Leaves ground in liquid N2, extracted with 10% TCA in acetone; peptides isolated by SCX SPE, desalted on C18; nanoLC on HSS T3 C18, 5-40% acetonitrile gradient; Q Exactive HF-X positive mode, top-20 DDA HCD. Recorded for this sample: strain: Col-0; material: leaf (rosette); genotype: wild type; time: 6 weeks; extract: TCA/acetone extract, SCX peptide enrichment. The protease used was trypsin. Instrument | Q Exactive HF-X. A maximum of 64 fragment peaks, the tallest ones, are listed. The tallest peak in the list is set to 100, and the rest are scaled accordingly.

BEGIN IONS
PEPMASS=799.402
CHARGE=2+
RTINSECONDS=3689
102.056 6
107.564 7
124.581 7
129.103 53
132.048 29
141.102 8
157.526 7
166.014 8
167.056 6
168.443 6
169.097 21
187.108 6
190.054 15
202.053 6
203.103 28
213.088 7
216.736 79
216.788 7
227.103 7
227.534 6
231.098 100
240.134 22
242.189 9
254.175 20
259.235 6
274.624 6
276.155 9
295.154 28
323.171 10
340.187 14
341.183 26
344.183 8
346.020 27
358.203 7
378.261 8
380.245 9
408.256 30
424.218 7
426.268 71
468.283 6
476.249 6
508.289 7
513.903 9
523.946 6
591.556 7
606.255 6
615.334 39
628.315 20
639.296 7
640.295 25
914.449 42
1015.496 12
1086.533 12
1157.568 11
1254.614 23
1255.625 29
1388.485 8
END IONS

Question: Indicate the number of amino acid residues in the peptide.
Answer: Its length is 15 residues.

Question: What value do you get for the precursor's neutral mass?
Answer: 1596.789 Da [(m/z − 1.00728) × 2].

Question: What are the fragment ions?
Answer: 102.056 is imm(E) | 203.103 is a2 | 213.088 is b2-H2O | 231.098 is b2 | 240.134 is int PAA | 276.155 is y2 | 340.187 is int EIP | 341.183 is int PAAT | 344.183 is b3 | 468.283 is int PQ[+0.9840]LK | 615.334 is y5 | 639.296 is int PSDPQ[+0.9840]L | 914.449 is y8 | 1015.496 is y9 | 1086.533 is y10 | 1157.568 is y11 | 1254.614 is y12 | 1255.625 is y12 isotope

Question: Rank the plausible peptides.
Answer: TEIPAATPSDPQ[+0.9840]LKE
Confidence: high, 95%